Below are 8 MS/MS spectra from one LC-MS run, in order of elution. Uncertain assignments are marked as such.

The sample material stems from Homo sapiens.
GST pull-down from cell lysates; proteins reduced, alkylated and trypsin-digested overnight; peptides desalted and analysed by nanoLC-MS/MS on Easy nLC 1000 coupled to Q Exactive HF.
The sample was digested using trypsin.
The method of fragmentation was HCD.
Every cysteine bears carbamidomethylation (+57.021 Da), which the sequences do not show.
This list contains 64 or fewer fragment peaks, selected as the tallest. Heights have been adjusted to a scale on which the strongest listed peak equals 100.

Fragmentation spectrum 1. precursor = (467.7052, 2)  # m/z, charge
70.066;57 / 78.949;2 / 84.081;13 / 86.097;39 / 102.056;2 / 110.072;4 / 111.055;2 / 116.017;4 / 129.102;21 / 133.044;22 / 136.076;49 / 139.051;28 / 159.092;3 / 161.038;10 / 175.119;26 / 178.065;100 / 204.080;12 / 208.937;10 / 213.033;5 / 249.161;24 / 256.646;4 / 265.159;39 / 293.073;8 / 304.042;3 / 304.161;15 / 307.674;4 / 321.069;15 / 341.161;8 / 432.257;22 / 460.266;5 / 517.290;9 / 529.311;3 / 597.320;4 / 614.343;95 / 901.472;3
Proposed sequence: CCPGWVR, probability 95%
Identified fragments: 175.119 is y1; 460.266 is y3; 517.290 is y4; 614.343 is y5; 307.674 is y5^2; 321.069 is b2; 597.320 is y5-NH3; 133.044 is a1; 293.073 is a2; 341.161 is PGW internal; 70.066 is Imm-P; 159.092 is Imm-W

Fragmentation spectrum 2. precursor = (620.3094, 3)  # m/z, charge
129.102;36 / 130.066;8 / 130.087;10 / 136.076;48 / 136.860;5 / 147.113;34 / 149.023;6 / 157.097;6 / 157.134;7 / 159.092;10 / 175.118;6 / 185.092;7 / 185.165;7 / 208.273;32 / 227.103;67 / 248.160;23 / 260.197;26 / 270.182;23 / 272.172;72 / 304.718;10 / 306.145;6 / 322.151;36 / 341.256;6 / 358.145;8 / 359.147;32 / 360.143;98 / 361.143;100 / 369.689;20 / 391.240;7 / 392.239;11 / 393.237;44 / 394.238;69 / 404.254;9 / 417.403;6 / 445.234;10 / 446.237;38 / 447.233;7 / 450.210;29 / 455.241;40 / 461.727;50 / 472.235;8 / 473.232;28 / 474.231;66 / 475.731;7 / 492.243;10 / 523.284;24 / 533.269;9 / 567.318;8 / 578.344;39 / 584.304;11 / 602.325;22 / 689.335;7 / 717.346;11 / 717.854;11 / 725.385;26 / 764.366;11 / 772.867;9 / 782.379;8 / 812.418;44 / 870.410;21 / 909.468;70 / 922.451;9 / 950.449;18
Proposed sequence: (+27.99)-GVHQKEGWPSSAYGVTK, probability 80%
Identified fragments: 147.113 is y1; 248.160 is y2; 404.254 is y4; 567.318 is y5; 725.385 is y7; 812.418 is y8; 909.468 is y9; 455.241 is y9^2; 185.092 is b2; 322.151 is b3; 450.210 is b4; 764.366 is b7; 950.449 is b8; 475.731 is b8^2; 129.102 is y1-H2O; 130.087 is y1-NH3; 446.237 is y9-H2O^2; 689.335 is b6-H2O; 157.097 is a2; 922.451 is a8; 136.076 is Imm-Y; 159.092 is Imm-W

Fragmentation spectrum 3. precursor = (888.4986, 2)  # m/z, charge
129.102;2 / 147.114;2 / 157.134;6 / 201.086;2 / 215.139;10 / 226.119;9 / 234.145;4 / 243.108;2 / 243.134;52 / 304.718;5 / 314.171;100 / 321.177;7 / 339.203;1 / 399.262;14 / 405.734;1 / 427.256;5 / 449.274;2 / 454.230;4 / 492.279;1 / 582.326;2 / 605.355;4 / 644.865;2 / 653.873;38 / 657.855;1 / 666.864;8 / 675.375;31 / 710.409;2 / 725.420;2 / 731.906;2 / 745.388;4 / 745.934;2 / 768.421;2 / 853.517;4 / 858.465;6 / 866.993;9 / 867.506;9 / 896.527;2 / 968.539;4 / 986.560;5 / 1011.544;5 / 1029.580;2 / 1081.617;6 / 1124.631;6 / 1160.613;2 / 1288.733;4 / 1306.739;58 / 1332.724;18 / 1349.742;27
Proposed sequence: IEAIPQIDKYLK(+43.01)SSK, probability 70%; alternatively IEAIPQIDK(+43.01)YLKSSK, probability 15%
The fragments leave the site open.
Identified fragments for the first candidate: 147.114 is y1; 234.145 is y2; 321.177 is y3; 492.279 is y4; 605.355 is y5; 768.421 is y6; 896.527 is y7; 1011.544 is y8; 1124.631 is y9; 1349.742 is y11; 675.375 is y11^2; 243.134 is b2; 314.171 is b3; 427.256 is b4; 129.102 is y1-H2O; 1332.724 is y11-NH3; 666.864 is y11-NH3^2; 215.139 is a2; 399.262 is a4; 201.086 is EA internal; 226.119 is PQ internal; 339.203 is IPQ internal; 454.230 is PQID internal; 582.326 is PQIDK internal; 745.388 is PQIDKY internal

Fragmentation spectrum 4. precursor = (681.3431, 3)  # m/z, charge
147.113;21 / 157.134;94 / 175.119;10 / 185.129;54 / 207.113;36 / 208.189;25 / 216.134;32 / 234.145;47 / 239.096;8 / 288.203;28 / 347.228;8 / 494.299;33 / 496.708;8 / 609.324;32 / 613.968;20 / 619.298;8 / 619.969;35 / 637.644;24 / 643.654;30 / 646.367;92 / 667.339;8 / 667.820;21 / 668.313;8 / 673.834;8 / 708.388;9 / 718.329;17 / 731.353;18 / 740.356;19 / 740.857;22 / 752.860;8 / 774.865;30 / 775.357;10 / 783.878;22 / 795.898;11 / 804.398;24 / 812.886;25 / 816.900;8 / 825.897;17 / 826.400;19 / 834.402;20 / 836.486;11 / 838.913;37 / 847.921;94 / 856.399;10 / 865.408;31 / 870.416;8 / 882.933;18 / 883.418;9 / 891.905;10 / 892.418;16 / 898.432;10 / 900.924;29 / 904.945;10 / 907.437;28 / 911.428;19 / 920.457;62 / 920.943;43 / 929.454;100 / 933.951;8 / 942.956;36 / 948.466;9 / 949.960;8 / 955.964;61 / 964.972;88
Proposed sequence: IAYSKDFETLKVDFLSK with a calcium ion in place of two protons (+37.947 Da) (unlocalised), probability 90%
Identified fragments: 147.113 is y1; 234.145 is y2; 347.228 is y3; 494.299 is y4; 609.324 is y5; 708.388 is y6; 836.486 is y7; 740.356 is y12^2; 804.398 is y13^2; 847.921 is y14^2; 929.454 is y15^2; 619.969 is y15^3; 964.972 is y16^2; 643.654 is y16^3; 185.129 is b2; 496.708 is b8^2; 667.820 is b11^2; 774.865 is b13^2; 904.945 is b15^2; 948.466 is b16^2; 216.134 is y2-H2O; 731.353 is y12-H2O^2; 795.898 is y13-NH3^2; 838.913 is y14-H2O^2; 920.457 is y15-H2O^2; 920.943 is y15-NH3^2; 955.964 is y16-H2O^2; 157.134 is a2; 740.857 is y12^2 13C

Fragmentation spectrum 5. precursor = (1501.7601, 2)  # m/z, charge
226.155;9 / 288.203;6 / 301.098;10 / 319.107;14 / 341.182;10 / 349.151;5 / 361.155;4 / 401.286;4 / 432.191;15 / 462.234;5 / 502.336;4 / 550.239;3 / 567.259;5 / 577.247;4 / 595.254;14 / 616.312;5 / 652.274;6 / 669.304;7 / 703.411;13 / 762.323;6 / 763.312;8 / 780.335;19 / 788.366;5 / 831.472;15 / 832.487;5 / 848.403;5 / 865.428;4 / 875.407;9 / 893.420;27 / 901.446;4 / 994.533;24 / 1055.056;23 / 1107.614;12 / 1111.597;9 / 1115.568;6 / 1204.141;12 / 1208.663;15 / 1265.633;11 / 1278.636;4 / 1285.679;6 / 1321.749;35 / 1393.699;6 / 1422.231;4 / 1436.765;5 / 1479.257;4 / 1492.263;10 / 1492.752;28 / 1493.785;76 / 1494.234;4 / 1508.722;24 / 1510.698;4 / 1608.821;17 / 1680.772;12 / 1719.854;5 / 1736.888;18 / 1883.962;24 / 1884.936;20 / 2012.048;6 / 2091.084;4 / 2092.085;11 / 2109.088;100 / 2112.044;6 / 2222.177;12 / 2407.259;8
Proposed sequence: ASCLYGQLPKFQDGDLTLYQSNTILR with an M+1 precursor, probability 99%
Identified fragments: 288.203 is y2; 401.286 is y3; 502.336 is y4; 703.411 is y6; 831.472 is y7; 994.533 is y8; 1107.614 is y9; 1208.663 is y10; 1321.749 is y11; 1436.765 is y12; 1493.785 is y13; 1608.821 is y14; 1736.888 is y15; 1883.962 is y16; 2012.048 is y17; 2109.088 is y18; 1055.056 is y18^2; 2222.177 is y19; 1111.597 is y19^2; 2407.259 is y21; 1204.141 is y21^2; 1285.679 is y22^2; 1422.231 is y24^2; 319.107 is b3; 432.191 is b4; 595.254 is b5; 652.274 is b6; 780.335 is b7; 893.420 is b8; 1265.633 is b11; 1393.699 is b12; 1508.722 is b13; 1680.772 is b15; 1719.854 is y15-NH3; 2091.084 is y18-H2O; 2092.085 is y18-NH3; 301.098 is b3-H2O; 577.247 is b5-H2O; 762.323 is b7-H2O; 763.312 is b7-NH3; 875.407 is b8-H2O; 567.259 is a5; 865.428 is a8; 1492.263 is p-H2O^2; 1492.752 is p-NH3^2; 226.155 is PK internal; 349.151 is YGQ internal; 361.155 is SCL internal; 462.234 is LYGQ internal; 616.312 is PKFQD internal

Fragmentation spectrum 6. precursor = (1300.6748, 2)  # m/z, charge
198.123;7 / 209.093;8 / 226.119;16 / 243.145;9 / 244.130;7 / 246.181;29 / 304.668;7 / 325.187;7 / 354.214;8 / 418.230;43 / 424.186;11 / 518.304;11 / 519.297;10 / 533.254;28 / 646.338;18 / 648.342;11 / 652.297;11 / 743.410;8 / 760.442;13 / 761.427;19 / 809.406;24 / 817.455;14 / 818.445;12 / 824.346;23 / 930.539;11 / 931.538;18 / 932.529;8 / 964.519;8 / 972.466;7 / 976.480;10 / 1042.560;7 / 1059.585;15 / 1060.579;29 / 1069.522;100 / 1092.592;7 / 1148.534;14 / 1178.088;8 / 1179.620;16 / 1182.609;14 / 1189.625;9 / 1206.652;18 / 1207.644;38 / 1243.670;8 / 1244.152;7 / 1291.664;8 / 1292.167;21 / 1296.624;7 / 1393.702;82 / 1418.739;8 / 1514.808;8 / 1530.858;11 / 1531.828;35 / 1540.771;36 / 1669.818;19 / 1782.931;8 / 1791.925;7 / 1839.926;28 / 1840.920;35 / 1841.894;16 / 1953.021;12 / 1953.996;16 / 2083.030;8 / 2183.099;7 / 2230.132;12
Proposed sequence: N(+0.98)KKFELGLEFPNLPYYIDGDVK, probability 65%
Identified fragments: 246.181 is y2; 418.230 is y4; 533.254 is y5; 646.338 is y6; 809.406 is y7; 972.466 is y8; 1069.522 is y9; 1182.609 is y10; 1296.624 is y11; 1393.702 is y12; 1540.771 is y13; 1669.818 is y14; 1839.926 is y16; 1953.021 is y17; 244.130 is b2; 519.297 is b4; 648.342 is b5; 761.427 is b6; 818.445 is b7; 931.538 is b8; 1060.579 is b9; 1207.644 is b10; 1418.739 is b12; 1531.828 is b13; 1791.925 is b15; 2183.099 is b18; 1178.088 is b20^2; 226.119 is b2-H2O; 354.214 is b3-H2O; 743.410 is b6-H2O; 1042.560 is b9-H2O; 1189.625 is b10-H2O; 1514.808 is b13-NH3; 1291.664 is p-H2O^2; 1292.167 is p-NH3^2; 325.187 is PNL internal; 424.186 is PYY internal; 652.297 is PYYID internal; 1840.920 is y16 13C

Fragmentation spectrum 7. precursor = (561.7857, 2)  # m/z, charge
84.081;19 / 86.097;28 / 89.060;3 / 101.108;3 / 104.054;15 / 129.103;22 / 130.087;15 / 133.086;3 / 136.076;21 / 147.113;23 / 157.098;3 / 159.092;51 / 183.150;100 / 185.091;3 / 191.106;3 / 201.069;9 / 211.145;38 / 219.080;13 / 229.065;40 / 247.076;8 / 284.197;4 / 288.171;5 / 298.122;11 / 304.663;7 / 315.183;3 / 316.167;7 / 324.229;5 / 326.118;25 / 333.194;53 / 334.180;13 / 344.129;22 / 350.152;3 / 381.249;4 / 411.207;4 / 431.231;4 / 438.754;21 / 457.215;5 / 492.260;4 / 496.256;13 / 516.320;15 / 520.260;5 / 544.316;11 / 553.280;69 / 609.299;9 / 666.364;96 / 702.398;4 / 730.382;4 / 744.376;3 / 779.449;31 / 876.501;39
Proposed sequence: (+27.99)-MSPILGYWK, probability 80%; alternatively MS(+27.99)PILGYWK, probability 10%
The fragments leave the site open.
Identified fragments for the first candidate: 147.113 is y1; 333.194 is y2; 496.256 is y3; 553.280 is y4; 666.364 is y5; 779.449 is y6; 876.501 is y7; 438.754 is y7^2; 247.076 is b2; 344.129 is b3; 457.215 is b4; 129.103 is y1-H2O; 130.087 is y1-NH3; 315.183 is y2-H2O; 316.167 is y2-NH3; 229.065 is b2-H2O; 326.118 is b3-H2O; 219.080 is a2; 157.098 is SP-CO internal; 183.150 is PI-CO internal; 185.091 is SP internal; 211.145 is PI internal; 284.197 is ILG internal; 324.229 is PIL internal; 334.180 is LGY internal; 350.152 is YW internal; 381.249 is PILG internal; 520.260 is LGYW internal; 544.316 is PILGY internal; 84.081 is Imm-K-NH3; 86.097 is Imm-L/I; 101.108 is Imm-K; 104.054 is Imm-M; 136.076 is Imm-Y; 159.092 is Imm-W

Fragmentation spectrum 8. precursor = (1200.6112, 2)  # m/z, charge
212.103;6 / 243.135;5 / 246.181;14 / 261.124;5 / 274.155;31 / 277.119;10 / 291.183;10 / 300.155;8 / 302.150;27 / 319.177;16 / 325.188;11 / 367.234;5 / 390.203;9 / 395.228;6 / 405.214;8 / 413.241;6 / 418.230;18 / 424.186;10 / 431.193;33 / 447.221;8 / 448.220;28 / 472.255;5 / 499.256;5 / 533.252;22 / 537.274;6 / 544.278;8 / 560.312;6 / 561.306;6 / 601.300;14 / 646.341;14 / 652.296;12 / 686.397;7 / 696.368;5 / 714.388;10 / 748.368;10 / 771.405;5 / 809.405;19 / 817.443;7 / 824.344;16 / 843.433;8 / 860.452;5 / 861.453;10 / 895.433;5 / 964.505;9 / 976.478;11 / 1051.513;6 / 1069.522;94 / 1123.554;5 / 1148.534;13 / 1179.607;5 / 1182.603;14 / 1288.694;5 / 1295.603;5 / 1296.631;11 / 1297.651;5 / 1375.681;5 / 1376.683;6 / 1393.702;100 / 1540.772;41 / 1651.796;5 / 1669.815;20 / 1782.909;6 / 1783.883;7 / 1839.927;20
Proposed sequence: K(+43.01)FELGLEFPNLPYYIDGDVK, probability 60%; alternatively (+43.01)-KFELGLEFPNLPYYIDGDVK, probability 30%
The fragments leave the site open.
Identified fragments for the first candidate: 246.181 is y2; 418.230 is y4; 533.252 is y5; 646.341 is y6; 809.405 is y7; 1069.522 is y9; 1182.603 is y10; 1393.702 is y12; 1540.772 is y13; 1669.815 is y14; 1782.909 is y15; 1839.927 is y16; 319.177 is b2; 448.220 is b3; 561.306 is b4; 860.452 is b7; 1051.513 is y9-H2O; 1375.681 is y12-H2O; 1376.683 is y12-NH3; 1651.796 is y14-H2O; 302.150 is b2-NH3; 431.193 is b3-NH3; 544.278 is b4-NH3; 601.300 is b5-NH3; 714.388 is b6-NH3; 843.433 is b7-NH3; 291.183 is a2; 212.103 is PN internal; 243.135 is EL internal; 261.124 is PY internal; 277.119 is FE internal; 300.155 is ELG internal; 325.188 is PNL internal; 390.203 is FEL internal; 413.241 is ELGL internal; 424.186 is PYY internal; 447.221 is FELG internal; 472.255 is FPNL internal; 537.274 is LPYY internal; 652.296 is PYYID internal; 748.368 is PNLPYY internal